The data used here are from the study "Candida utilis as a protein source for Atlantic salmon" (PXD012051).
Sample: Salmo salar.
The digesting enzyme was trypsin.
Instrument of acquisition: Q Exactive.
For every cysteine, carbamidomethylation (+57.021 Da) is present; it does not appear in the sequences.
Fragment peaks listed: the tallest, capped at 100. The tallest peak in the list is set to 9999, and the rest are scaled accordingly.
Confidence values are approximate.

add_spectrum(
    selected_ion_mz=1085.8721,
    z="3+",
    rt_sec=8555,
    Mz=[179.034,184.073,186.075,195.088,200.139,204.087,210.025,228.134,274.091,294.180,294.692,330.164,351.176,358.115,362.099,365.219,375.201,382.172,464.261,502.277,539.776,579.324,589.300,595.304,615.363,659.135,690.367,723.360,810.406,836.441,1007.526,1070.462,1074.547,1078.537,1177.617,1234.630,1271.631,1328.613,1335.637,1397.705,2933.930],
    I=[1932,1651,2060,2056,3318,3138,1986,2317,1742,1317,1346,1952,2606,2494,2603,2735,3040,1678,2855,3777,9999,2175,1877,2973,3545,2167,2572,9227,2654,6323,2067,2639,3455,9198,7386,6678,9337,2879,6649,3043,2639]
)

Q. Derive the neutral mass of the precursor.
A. The expression (m/z − 1.00728) × 3 evaluates to 3254.594 Da.

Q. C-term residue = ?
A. Lysine (K)

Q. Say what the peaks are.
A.
ion	m/z
b(2)+	195.088
int. AVG	228.134
y(2)+	294.180
b(4)+	351.176
int. MDD	362.099
y(3)+	365.219
b(5)+	464.261
y(4)+	502.277
b(12)++	539.776
b(13)++	589.300
b(6)+	595.304
y(5)+	615.363
b(8)+	723.360
b(9)+	836.441
b(11)+	1007.526
y(10)+	1074.547
b(12)+	1078.537
b(13)+	1177.617
b(14)+	1234.630
y(13)-CH4SO+	1271.631
y(13)+	1335.637

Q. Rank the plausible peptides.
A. {"HGGVIMGAIGNAVGLMDDLVGGM(ox)SGLSDLHAFK": 0.98}

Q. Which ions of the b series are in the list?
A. b2, b4, b5, b6, b8, b9, b11, b12, b13 and b14.

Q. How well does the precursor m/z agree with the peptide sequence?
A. A theoretical m/z of 1085.8702 puts the error at +1.8 ppm.

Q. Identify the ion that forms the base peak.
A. It is b(12)++ at m/z 539.776: the first 12 residues (HGGVIMGAIGNA), charge 2+.